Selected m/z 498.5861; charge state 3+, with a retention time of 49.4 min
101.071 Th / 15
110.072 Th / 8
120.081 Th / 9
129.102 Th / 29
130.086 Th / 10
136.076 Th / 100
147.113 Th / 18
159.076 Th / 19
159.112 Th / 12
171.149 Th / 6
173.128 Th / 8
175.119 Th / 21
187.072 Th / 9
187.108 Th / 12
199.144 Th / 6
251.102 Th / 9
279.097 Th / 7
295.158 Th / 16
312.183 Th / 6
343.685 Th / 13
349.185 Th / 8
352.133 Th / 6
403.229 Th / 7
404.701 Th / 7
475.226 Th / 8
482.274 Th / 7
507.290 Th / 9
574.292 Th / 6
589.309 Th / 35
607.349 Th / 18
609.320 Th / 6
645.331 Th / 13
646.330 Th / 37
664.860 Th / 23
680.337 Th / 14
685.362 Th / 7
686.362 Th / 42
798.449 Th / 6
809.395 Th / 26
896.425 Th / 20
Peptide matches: {"DAEKVHQPWIDR": 0.99}
Formula: C66H100N20O20 | Monoisotopic mass: 1492.7423 Da | Error: -3.9 ppm | Cleavages seen: 6 of 11 | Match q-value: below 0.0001 | Protein: Glutathione S-transferase (RL1590, Q1MIX5) | Location: 114-125 | Species: Rhizobium johnstonii | Observed mass: 1492.736 Da
Fragment assignments: 101.071 (imm(Q)); 110.072 (imm(H)); 159.076 (a2); 175.119 (y1); 187.072 (b2); 295.158 (y4^2); 343.685 (y5^2); 403.229 (y3); 404.701 (b7^2); 589.309 (y4); 680.337 (b6); 686.362 (y5)
Likely interfering peptide: M[+15.9949]GFAVGNER (2+, m/z 498.73): 352.133 (b3); 475.226 (y4); 574.292 (y5); 645.331 (y6)

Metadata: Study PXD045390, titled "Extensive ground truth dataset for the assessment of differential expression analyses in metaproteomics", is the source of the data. Proteins were digested with trypsin. The peptide ions were fragmented by HCD; the mass spectrometer was Orbitrap Exploris 480.